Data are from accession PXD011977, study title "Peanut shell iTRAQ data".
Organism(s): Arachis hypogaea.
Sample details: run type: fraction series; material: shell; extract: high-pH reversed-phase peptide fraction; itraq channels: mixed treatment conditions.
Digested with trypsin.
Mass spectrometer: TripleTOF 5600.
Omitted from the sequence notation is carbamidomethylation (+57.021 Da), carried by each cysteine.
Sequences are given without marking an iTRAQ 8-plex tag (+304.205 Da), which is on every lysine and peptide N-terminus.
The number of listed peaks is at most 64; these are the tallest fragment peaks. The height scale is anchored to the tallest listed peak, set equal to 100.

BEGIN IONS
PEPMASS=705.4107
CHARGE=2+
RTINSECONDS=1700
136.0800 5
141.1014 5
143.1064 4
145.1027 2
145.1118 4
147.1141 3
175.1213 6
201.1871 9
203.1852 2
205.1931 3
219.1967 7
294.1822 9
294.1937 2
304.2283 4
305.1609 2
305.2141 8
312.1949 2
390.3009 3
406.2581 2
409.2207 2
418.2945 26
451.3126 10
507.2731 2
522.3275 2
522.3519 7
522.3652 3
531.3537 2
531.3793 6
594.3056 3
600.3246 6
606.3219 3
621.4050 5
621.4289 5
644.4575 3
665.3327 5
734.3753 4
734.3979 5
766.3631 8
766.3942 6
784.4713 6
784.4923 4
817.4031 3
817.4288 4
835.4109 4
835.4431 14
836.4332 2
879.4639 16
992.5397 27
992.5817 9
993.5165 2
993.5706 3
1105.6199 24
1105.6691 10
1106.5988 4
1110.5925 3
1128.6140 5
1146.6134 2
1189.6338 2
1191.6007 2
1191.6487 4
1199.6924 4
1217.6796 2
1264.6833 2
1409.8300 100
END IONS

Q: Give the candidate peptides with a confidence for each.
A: IILTASGGAFR
Chance of being right: 0.99
Not ruled out: none found

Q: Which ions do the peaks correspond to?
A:
y1 175.1213
y5 507.2731
y6 594.3056
y7 665.3327
y8 766.3942
y9 879.4639
y10 992.5397
b1 418.2945
b2 531.3793
b3 644.4575
y2-NH3 305.1609
a1 390.3009
prec 1409.8300
intact tag 305.2141

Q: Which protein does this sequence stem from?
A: 1-deoxy-D-xylulose-5-phosphate reductoisomerase (Ahy_A01g001970, A0A445EQ23), residues 246 to 256 (not unique: other genes encoding it, 1).